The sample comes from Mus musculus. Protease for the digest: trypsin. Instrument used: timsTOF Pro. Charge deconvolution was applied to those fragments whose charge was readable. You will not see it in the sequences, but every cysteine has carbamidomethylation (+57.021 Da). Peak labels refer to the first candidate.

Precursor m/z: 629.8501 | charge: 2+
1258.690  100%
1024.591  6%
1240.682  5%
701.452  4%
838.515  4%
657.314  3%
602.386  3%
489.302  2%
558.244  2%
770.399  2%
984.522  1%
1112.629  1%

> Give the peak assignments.
489.30: y3
602.39: y4
701.45: y5
838.52: y6
1024.59: y7
558.24: b4
657.31: b5
770.40: b6
984.52: b7
1258.69: prec

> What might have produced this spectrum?
FSWHVIK(hib)QK
Confidence in the match: 90%

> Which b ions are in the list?
b4, b5, b6 and b7.

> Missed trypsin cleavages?
No missed cleavages.

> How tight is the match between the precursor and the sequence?
m/z (calc) = 629.8508; error = -1.1 ppm.

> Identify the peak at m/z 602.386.
The ion observed at m/z 602.386 is y4. It represents the last 4 residues (IKQK), charge 1+.